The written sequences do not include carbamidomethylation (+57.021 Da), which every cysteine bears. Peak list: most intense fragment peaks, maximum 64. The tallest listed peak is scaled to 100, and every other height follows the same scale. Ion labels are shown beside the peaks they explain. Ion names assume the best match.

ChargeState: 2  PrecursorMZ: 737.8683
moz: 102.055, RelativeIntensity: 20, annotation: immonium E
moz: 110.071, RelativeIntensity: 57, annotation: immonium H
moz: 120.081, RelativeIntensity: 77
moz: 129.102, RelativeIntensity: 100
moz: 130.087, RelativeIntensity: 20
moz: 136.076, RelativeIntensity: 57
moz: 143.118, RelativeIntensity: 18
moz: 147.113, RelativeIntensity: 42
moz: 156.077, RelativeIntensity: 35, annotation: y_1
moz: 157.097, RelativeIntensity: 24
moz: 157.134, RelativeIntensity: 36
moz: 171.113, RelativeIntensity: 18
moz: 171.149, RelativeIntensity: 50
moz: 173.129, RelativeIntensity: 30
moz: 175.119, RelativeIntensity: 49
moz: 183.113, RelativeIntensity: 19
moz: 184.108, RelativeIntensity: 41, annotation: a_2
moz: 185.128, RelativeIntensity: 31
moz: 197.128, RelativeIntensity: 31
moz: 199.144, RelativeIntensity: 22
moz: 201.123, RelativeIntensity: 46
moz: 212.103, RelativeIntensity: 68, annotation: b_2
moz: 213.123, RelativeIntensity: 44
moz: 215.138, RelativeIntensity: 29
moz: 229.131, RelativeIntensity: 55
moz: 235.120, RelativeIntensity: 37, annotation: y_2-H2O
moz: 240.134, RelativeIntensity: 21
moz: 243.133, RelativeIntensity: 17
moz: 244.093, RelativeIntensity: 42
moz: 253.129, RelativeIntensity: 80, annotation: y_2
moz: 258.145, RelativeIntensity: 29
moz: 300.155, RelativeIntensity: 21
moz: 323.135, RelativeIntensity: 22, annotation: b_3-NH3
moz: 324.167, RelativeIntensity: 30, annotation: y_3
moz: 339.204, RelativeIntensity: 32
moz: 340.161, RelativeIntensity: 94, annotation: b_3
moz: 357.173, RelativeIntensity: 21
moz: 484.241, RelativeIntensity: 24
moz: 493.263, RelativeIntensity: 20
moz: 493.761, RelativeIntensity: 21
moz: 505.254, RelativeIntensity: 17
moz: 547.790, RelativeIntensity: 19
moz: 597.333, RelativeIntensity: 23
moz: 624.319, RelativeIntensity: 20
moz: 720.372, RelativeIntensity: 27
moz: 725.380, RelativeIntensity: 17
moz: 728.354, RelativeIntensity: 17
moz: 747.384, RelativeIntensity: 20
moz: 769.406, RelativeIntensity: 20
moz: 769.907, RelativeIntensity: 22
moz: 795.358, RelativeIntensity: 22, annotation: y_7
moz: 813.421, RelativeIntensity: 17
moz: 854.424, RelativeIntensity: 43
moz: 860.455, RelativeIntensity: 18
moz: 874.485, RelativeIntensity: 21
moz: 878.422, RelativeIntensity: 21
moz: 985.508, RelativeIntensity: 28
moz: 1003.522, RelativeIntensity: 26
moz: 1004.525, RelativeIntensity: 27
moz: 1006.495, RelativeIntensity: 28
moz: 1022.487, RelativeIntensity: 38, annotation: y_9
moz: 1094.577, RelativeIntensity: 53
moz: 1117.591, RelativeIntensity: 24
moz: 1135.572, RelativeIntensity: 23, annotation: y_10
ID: [+26.0157]-NAQLNIEQDVAPH [0.85]
Mods: an acetaldehyde adduct on the N-terminus
Calculated monoisotopic mass: 1473.7212 Da
Mass error: +0.6 ppm
Protein match: Nicotinamide phosphoribosyltransferase (Nampt, Q99KQ4)
Location: 479-491
Organism: Mus musculus
Precursor neutral mass: 1473.722 Da
Residues the ladder does not order: N1-A2, N5-I6, E7-V10

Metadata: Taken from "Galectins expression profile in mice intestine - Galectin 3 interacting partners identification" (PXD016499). Sample species: Mus musculus. Sample details: strain: C57BL/6; material: jejunum enterocytes. Enzyme: trypsin. Acquired with HCD fragmentation.